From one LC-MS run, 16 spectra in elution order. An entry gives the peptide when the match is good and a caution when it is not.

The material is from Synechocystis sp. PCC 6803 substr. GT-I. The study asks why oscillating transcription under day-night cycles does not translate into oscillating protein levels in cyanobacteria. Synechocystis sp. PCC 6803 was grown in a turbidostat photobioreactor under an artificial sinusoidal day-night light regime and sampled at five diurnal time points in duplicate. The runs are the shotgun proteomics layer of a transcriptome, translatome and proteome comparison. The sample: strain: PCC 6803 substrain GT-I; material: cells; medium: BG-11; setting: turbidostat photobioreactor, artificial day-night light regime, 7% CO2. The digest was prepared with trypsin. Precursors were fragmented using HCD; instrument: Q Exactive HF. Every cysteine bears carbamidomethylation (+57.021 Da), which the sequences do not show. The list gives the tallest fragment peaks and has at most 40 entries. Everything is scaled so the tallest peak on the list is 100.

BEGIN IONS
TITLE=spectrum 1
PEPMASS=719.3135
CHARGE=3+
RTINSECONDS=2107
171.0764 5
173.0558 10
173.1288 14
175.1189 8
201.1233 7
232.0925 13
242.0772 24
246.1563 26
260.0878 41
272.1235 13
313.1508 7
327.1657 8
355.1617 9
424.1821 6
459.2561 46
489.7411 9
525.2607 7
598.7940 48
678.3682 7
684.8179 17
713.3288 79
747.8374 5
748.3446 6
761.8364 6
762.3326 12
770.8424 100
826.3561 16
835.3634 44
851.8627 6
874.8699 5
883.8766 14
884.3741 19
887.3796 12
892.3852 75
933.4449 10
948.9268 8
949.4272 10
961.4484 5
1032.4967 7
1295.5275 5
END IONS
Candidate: DGSLNEN[+0.9840]GGDFAGQDRFEAR, probability 99%
Theoretical neutral mass: 2154.9203 Da; Mass error: -0.7 ppm; Neutral mass: 2154.919 Da; Stretches of unproven order: D1-G2, G9-D10, G13-D15, R16-E18
Interpreted peaks: y_1 (175.1189); y_2 (246.1563); y_5 (678.3682); y_8²⁺ (489.7411); y_9²⁺ (525.2607); y_10²⁺ (598.7940); y_12²⁺ (684.8179); y_13²⁺ (713.3288); y_14²⁺ (770.8424); y_15²⁺ (835.3634); y_16²⁺ (892.3852); y_17²⁺ (948.9268); b_2 (173.0558); b_3 (260.0878); y_8-NH3 (961.4484); y_14-H2O²⁺ (761.8364); y_14-NH3²⁺ (762.3326); y_15-H2O²⁺ (826.3561); y_16-NH3²⁺ (883.8766); b_3-H2O (242.0772); b_4-H2O (355.1617); a_3 (232.0925); internal-SL-CO (173.1288); internal-SL (201.1233); y_16-NH3²⁺ isotope (884.3741); y_17²⁺ isotope (949.4272)

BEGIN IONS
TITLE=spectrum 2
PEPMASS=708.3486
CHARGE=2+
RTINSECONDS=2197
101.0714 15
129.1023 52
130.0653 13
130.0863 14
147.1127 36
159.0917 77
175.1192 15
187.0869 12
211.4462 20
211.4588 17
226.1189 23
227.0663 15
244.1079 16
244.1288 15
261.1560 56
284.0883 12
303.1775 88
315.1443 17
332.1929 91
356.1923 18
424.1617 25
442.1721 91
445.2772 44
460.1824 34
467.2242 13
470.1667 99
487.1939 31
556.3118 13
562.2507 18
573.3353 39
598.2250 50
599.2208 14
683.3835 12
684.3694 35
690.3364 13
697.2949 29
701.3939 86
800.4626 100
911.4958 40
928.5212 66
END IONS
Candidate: EN[+0.9840]GWQVQQIANK, probability 98%
Theoretical neutral mass: 1414.6841 Da; Mass error: -1.0 ppm; Neutral mass: 1414.683 Da; Stretches of unproven order: E1-W4
Interpreted peaks: y_1 (147.1127); y_2 (261.1560); y_3 (332.1929); y_4 (445.2772); y_5 (573.3353); y_6 (701.3939); y_7 (800.4626); y_8 (928.5212); y_1-H2O (129.1023); y_1-NH3 (130.0863); y_2-NH3 (244.1288); y_5-NH3 (556.3118); y_6-NH3 (684.3694); y_8-NH3 (911.4958); b_2-H2O (227.0663); b_3-H2O (284.0883); b_4-H2O (470.1667); b_5-H2O (598.2250); b_6-H2O (697.2949); internal-GW (244.1079); internal-WQ (315.1443); internal-QVQ (356.1923); internal-N[+0.9840]GWQ (487.1939); Imm-Q (101.0714); Imm-W (159.0917)

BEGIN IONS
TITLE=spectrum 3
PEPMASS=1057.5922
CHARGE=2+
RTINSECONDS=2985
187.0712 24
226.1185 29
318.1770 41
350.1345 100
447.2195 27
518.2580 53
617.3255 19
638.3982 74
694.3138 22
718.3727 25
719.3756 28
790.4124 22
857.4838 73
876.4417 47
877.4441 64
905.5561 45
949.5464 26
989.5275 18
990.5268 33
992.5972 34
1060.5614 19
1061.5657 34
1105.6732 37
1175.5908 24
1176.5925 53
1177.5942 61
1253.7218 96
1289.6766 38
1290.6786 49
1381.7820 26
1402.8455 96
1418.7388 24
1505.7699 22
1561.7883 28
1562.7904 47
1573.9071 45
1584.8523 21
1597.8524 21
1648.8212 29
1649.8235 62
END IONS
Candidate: GASPQVGNPSILSPAVPVAPVR selected as M+1, probability 90%
Theoretical neutral mass: 2112.1691 Da; Neutral mass: 2113.170 Da (M+1 peak); Stretches of unproven order: G1-S3, P4-V6, G7-N8, P9-I11, P14-V16, P17-R22
Interpreted peaks: y_6 (638.3982); y_9 (905.5561); y_10 (992.5972); y_11 (1105.6732); y_14 (1402.8455); y_16 (1573.9071); y_19²⁺ (949.5464); b_8-NH3 (694.3138)

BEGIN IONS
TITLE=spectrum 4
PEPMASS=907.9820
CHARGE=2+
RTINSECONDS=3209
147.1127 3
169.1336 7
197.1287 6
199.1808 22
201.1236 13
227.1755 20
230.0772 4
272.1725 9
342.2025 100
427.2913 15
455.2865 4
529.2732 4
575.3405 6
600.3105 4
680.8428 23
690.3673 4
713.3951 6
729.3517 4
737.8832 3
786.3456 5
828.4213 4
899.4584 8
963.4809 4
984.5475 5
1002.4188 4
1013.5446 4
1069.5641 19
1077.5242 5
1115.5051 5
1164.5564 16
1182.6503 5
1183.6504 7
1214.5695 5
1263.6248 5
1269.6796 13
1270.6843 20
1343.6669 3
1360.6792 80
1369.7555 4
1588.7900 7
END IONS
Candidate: LIDIPVSNCIN[+0.9840]SEIVK, probability 99%
Theoretical neutral mass: 1813.9496 Da; Mass error: -0.1 ppm; Neutral mass: 1813.949 Da; Stretches of unproven order: C9-I10, S12-V15
Interpreted peaks: y_1 (147.1127); y_5 (575.3405); y_6 (690.3673); y_8 (963.4809); y_9 (1077.5242); y_10 (1164.5564); y_11 (1263.6248); y_12 (1360.6792); y_12²⁺ (680.8428); y_14 (1588.7900); b_2 (227.1755); b_3 (342.2025); b_4 (455.2865); a_2 (199.1808); a_4 (427.2913); internal-PV-CO (169.1336); internal-PV (197.1287)

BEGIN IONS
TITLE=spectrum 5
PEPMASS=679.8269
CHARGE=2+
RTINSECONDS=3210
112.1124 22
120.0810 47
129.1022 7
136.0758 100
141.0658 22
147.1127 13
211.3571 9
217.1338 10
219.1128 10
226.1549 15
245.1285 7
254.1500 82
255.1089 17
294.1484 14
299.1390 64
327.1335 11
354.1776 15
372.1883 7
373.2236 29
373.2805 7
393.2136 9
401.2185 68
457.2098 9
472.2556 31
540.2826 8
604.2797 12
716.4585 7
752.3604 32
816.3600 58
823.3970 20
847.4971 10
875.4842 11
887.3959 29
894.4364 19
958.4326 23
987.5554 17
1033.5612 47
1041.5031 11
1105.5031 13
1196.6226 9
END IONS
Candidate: [+26.0157]-GGLFAAPDFYM[+15.9949]K, probability 90%
Theoretical neutral mass: 1357.6377 Da; Mass error: +1.2 ppm; Neutral mass: 1357.639 Da; Stretches of unproven order: G1-G2, P7-D8
Interpreted peaks: y_1 (147.1127); y_2 (294.1484); y_3 (457.2098); y_4 (604.2797); y_6 (816.3600); y_7 (887.3959); y_8 (958.4326); y_9 (1105.5031); b_2 (141.0658); b_3 (254.1500); b_4 (401.2185); b_5 (472.2556); y_1-H2O (129.1022); y_3-CH4SO (393.2136); y_4-CH4SO (540.2826); y_6-CH4SO (752.3604); y_7-CH4SO (823.3970); y_8-CH4SO (894.4364); y_9-CH4SO (1041.5031); a_3 (226.1549); a_4 (373.2236); internal-FA (219.1128); Imm-F (120.0810); Imm-Y (136.0758)

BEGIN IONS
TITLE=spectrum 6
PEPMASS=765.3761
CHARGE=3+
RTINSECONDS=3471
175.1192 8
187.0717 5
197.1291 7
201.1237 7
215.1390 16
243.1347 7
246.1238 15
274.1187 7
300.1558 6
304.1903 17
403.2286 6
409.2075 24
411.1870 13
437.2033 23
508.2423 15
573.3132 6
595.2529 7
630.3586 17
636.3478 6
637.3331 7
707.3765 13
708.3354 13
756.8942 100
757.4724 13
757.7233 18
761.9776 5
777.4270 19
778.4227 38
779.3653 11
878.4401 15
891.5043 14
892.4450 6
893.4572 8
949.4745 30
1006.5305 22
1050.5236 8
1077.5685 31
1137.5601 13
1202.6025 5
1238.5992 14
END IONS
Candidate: ELADALSNELTSTGN[+0.9840]FQVVER, probability 98%
Theoretical neutral mass: 2293.1074 Da; Mass error: -0.4 ppm; Neutral mass: 2293.106 Da; Stretches of unproven order: E1-L2, A3-L10, G14-N15, Q17-V18, V19-E20
Interpreted peaks: y_1 (175.1192); y_3 (403.2286); y_5 (630.3586); y_6 (777.4270); y_8 (949.4745); y_9 (1050.5236); y_10 (1137.5601); y_11 (1238.5992); b_2 (243.1347); b_4-H2O (411.1870); a_2 (215.1390); internal-LAD (300.1558)

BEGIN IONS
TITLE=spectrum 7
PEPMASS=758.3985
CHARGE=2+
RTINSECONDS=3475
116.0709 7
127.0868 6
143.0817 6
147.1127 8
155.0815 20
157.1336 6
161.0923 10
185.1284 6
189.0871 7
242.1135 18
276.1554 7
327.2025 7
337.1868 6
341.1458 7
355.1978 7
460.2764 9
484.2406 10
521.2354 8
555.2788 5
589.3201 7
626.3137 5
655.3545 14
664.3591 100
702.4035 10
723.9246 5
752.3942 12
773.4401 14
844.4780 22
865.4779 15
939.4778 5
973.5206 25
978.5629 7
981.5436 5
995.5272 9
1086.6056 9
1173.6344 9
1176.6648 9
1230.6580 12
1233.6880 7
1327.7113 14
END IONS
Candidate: STPGSLEAALEALEK, probability 99%
Theoretical neutral mass: 1514.7828 Da; Mass error: -0.2 ppm; Neutral mass: 1514.782 Da; Stretches of unproven order: S1-T2, A12-L13
Interpreted peaks: y_1 (147.1127); y_2 (276.1554); y_4 (460.2764); y_5 (589.3201); y_6 (702.4035); y_7 (773.4401); y_8 (844.4780); y_9 (973.5206); y_10 (1086.6056); y_11 (1173.6344); y_12 (1230.6580); y_13 (1327.7113); y_13²⁺ (664.3591); b_2 (189.0871); y_13-H2O²⁺ (655.3545); a_2 (161.0923); internal-PG-CO (127.0868); internal-AA (143.0817); internal-PG (155.0815); internal-AL-CO (157.1336); internal-AL (185.1284); internal-PGS (242.1135); internal-PGSL (355.1978); internal-PGSLE (484.2406); internal-PGSLEA (555.2788)

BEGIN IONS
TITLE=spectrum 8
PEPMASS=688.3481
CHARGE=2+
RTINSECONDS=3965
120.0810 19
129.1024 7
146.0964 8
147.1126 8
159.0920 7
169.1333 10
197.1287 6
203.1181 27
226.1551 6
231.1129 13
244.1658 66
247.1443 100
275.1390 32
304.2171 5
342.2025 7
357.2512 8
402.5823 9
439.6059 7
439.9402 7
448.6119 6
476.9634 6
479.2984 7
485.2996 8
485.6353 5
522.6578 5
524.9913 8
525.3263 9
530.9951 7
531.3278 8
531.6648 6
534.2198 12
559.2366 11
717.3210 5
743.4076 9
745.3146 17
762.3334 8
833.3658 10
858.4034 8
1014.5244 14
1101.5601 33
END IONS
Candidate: [+26.0157]-TFSGDVEAWIPK, probability 80%
Neutral mass: 1374.682 Da
Interpreted peaks: y_1 (147.1126); y_2 (244.1658); y_3 (357.2512); y_6 (743.4076); y_9 (1014.5244); y_10 (1101.5601); b_2 (275.1390); b_5 (534.2198); b_7 (762.3334); b_8 (833.3658); y_1-H2O (129.1024); y_2-H2O (226.1551); a_2 (247.1443); Imm-F (120.0810); Imm-W (159.0920)

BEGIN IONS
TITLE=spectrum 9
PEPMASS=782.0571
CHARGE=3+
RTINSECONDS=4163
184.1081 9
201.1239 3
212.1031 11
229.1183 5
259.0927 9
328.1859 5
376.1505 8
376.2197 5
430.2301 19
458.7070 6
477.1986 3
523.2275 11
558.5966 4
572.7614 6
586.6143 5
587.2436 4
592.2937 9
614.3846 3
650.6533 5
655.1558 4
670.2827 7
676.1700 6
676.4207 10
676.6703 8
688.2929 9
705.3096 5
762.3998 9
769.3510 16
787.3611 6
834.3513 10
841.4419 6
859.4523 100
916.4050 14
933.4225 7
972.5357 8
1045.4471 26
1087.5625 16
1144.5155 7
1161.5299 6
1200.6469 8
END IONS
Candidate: [+26.0157]-NAPYDTVEEVLDIPGLSETQK, probability 85%
Theoretical neutral mass: 2343.1482 Da; Mass error: +0.5 ppm; Neutral mass: 2343.149 Da; Stretches of unproven order: N1-A2, P3-D5, G15-L16, S17-E18, T19-K21
Interpreted peaks: y_3 (376.2197); y_5 (592.2937); y_7 (762.3998); y_8 (859.4523); y_8²⁺ (430.2301); y_9 (972.5357); y_10 (1087.5625); y_11 (1200.6469); b_2 (212.1031); b_5 (587.2436); b_6 (688.2929); b_7 (787.3611); b_8 (916.4050); b_9 (1045.4471); b_10 (1144.5155); y_8-H2O (841.4419); b_6-H2O (670.2827); b_7-H2O (769.3510); a_2 (184.1081); internal-TV (201.1239); internal-VE (229.1183); internal-EE (259.0927); internal-VLD (328.1859); internal-PYD (376.1505); internal-PYDT (477.1986); internal-PYDTVE (705.3096)

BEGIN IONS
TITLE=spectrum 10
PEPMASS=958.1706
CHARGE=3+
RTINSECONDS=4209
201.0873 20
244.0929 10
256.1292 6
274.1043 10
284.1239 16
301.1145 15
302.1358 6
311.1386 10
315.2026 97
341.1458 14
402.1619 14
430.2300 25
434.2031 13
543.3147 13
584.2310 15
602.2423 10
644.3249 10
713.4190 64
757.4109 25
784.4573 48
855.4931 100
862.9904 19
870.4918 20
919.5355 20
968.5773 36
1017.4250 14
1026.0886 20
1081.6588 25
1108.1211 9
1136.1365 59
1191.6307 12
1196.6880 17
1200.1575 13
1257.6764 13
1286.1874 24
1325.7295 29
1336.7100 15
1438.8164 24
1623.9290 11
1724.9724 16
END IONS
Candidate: EATGN[+0.9840]QGYNVITGKIEDLIAAGIIDPAK, probability 95%
Theoretical neutral mass: 2871.4866 Da; Mass error: +1.2 ppm; Neutral mass: 2871.490 Da; Stretches of unproven order: E1-A2, G7-Y8, N9-V10, G13-K14, G22-I23, P26-K28
Interpreted peaks: y_3 (315.2026); y_4 (430.2300); y_5 (543.3147); y_7 (713.4190); y_8 (784.4573); y_9 (855.4931); y_10 (968.5773); y_11 (1081.6588); y_12 (1196.6880); y_13 (1325.7295); y_14 (1438.8164); y_16 (1623.9290); y_17 (1724.9724); y_17²⁺ (862.9904); y_18²⁺ (919.5355); y_20²⁺ (1026.0886); y_22²⁺ (1136.1365); y_23²⁺ (1200.1575); y_24²⁺ (1257.6764); y_25²⁺ (1286.1874); y_26²⁺ (1336.7100); b_2 (201.0873); b_3 (302.1358); b_6 (602.2423); b_3-H2O (284.1239); b_4-H2O (341.1458); b_6-H2O (584.2310); b_10-H2O (1017.4250); internal-N[+0.9840]Q (244.0929); internal-TGN[+0.9840] (274.1043); internal-GN[+0.9840]Q (301.1145); internal-TGN[+0.9840]Q (402.1619); internal-GYNV (434.2031)

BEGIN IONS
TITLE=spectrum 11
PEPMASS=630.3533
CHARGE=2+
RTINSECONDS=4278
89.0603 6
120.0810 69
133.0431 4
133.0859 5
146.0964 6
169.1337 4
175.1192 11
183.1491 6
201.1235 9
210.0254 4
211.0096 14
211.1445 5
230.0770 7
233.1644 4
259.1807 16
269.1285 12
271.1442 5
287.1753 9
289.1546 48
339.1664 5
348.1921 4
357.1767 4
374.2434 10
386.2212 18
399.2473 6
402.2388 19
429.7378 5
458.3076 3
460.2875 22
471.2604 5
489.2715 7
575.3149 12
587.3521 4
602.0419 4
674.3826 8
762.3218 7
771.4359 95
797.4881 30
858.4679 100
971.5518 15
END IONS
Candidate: [+27.9949]-IFISPVDSVVR, probability 80%
Neutral mass: 1258.692 Da
Interpreted peaks: y_1 (175.1192); y_4 (460.2875); y_5 (575.3149); y_6 (674.3826); y_7 (771.4359); y_7²⁺ (386.2212); y_8 (858.4679); y_8²⁺ (429.7378); y_9 (971.5518); b_2 (289.1546); b_3 (402.2388); b_4 (489.2715); b_2-H2O (271.1442); b_4-H2O (471.2604); a_3 (374.2434); internal-IS (201.1235); internal-FIS (348.1921); Imm-F (120.0810)

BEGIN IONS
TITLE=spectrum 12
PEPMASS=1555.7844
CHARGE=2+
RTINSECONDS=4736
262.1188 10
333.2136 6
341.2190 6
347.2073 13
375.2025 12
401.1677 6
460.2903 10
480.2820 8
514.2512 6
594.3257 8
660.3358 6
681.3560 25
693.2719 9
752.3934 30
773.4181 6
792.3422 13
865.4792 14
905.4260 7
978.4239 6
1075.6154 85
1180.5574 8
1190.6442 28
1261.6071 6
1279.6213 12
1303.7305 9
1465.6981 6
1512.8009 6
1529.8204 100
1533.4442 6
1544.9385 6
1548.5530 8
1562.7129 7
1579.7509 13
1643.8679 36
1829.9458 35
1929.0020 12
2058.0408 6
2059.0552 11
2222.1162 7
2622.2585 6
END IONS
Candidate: FGGILN[+0.9840]GLDYEVWNPEIDPLLASNFSVK selected as M+2, probability 90%
Theoretical neutral mass: 3107.5492 Da; Neutral mass: 3109.554 Da (M+2 peak); Stretches of unproven order: F1-G3, L5-G7, D9-Y10, P15-E16, P19-L20, S26-K28
Interpreted peaks: y_3 (333.2136); y_4 (480.2820); y_5 (594.3257); y_6 (681.3560); y_7 (752.3934); y_8 (865.4792); y_10 (1075.6154); y_11 (1190.6442); y_12 (1303.7305); y_14 (1529.8204); y_15 (1643.8679); y_16 (1829.9458); y_17 (1929.0020); y_18 (2058.0408); b_3 (262.1188); b_4 (375.2025); b_7 (660.3358); b_8 (773.4181); b_11 (1180.5574); b_12 (1279.6213); b_13 (1465.6981); b_14 (1579.7509); y_14-NH3 (1512.8009); b_12-H2O (1261.6071); b_14-NH3 (1562.7129); a_4 (347.2073); internal-GGIL (341.2190); internal-N[+0.9840]GLD (401.1677); y_18 isotope (2059.0552)

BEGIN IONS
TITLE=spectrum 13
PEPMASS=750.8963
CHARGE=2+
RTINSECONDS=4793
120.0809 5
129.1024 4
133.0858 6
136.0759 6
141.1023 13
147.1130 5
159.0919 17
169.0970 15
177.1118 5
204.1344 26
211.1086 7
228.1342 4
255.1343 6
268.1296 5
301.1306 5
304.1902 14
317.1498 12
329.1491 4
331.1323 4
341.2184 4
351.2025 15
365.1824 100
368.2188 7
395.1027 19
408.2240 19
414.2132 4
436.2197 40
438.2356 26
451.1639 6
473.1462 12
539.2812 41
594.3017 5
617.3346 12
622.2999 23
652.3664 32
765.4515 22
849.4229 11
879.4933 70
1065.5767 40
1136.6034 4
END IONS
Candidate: LN[-17.0265]GPAWNIITSFGK, probability 65%
Neutral mass: 1499.778 Da
Interpreted peaks: y_1 (147.1130); y_2 (204.1344); y_3 (351.2025); y_4 (438.2356); y_5 (539.2812); y_6 (652.3664); y_7 (765.4515); y_8 (879.4933); y_9 (1065.5767); y_10 (1136.6034); y_11²⁺ (617.3346); b_2 (211.1086); b_3 (268.1296); b_4 (365.1824); b_5 (436.2197); b_6 (622.2999); b_8 (849.4229); y_1-H2O (129.1024); a_5 (408.2240); a_6 (594.3017); internal-PA-CO (141.1023); internal-PA (169.0970); internal-NI (228.1342); internal-WN (301.1306); internal-NII (341.2184); internal-WNI (414.2132); Imm-F (120.0809); Imm-W (159.0919)

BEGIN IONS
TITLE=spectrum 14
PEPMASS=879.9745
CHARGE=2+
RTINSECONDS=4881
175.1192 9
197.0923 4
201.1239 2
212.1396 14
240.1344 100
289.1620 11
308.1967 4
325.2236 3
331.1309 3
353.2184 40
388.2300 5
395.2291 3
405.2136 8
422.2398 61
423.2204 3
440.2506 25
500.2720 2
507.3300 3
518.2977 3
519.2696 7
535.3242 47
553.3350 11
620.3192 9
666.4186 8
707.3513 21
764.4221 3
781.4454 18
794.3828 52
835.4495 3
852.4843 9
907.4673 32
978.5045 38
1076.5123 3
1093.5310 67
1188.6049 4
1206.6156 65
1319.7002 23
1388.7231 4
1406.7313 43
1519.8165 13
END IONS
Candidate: [+26.0157]-VNISLLDALSSTMVNR, probability 85%
Theoretical neutral mass: 1757.9346 Da; Mass error: -0.1 ppm; Neutral mass: 1757.934 Da; Stretches of unproven order: V1-N2
Interpreted peaks: y_1 (175.1192); y_2 (289.1620); y_3 (388.2300); y_4 (519.2696); y_5 (620.3192); y_6 (707.3513); y_7 (794.3828); y_8 (907.4673); y_9 (978.5045); y_10 (1093.5310); y_11 (1206.6156); y_12 (1319.7002); y_13 (1406.7313); y_14 (1519.8165); b_2 (240.1344); b_3 (353.2184); b_4 (440.2506); b_5 (553.3350); b_6 (666.4186); b_7 (781.4454); b_8 (852.4843); y_10-NH3 (1076.5123); y_11-H2O (1188.6049); y_13-H2O (1388.7231); b_4-H2O (422.2398); b_4-NH3 (423.2204); b_5-H2O (535.3242); b_7-NH3 (764.4221); b_8-NH3 (835.4495); a_2 (212.1396); a_3 (325.2236); internal-IS (201.1239)

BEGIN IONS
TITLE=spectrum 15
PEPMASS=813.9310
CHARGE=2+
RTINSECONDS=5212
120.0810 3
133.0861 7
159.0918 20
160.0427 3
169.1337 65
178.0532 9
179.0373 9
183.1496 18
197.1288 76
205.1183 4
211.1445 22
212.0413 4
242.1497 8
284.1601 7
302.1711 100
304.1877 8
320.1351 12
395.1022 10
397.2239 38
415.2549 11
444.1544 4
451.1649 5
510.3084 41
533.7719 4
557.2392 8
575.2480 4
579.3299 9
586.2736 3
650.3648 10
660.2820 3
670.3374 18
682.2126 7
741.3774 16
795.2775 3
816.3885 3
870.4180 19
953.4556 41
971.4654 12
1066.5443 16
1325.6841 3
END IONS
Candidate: [+26.0157]-ALWLCAETLQLPVS, probability 90%
Theoretical neutral mass: 1625.8487 Da; Mass error: -0.8 ppm; Neutral mass: 1625.847 Da; Stretches of unproven order: A1-L2, L9-Q10, V13-S14
Interpreted peaks: y_2 (205.1183); y_3 (302.1711); y_4 (415.2549); b_2 (211.1445); b_3 (397.2239); b_4 (510.3084); b_5 (670.3374); b_6 (741.3774); b_7 (870.4180); b_8 (971.4654); b_11 (1325.6841); y_3-H2O (284.1601); b_8-H2O (953.4556); b_9-H2O (1066.5443); a_2 (183.1496); internal-PV-CO (169.1337); internal-PV (197.1288); internal-LQ (242.1497); Imm-W (159.0918)

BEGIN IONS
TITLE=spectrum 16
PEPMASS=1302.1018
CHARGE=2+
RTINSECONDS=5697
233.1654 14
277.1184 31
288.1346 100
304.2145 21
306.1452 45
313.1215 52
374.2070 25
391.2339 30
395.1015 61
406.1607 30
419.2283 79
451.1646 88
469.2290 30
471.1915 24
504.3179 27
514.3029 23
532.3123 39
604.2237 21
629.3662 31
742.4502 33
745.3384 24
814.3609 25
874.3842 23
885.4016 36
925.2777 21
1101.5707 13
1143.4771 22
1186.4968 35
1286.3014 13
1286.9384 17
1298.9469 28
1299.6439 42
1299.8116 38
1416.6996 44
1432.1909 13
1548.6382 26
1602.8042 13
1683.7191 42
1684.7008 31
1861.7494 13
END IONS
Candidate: GTFILPLPEDFDAPLEEFEEYM selected as M+1, probability 90%
Theoretical neutral mass: 2601.1873 Da; Neutral mass: 2602.189 Da (M+1 peak); Stretches of unproven order: G1-F3, P8-A13, P14-E20, Y21-M22
Interpreted peaks: y_2 (313.1215); y_9 (1186.4968); b_3 (306.1452); b_4 (419.2283); b_5 (532.3123); b_6 (629.3662); b_7 (742.4502); b_13 (1416.6996); b_3-H2O (288.1346); b_5-H2O (514.3029); a_4 (391.2339); a_5 (504.3179); internal-EEF (406.1607); internal-PLEE (469.2290); internal-PEDFD (604.2237); internal-PLEEFE (745.3384)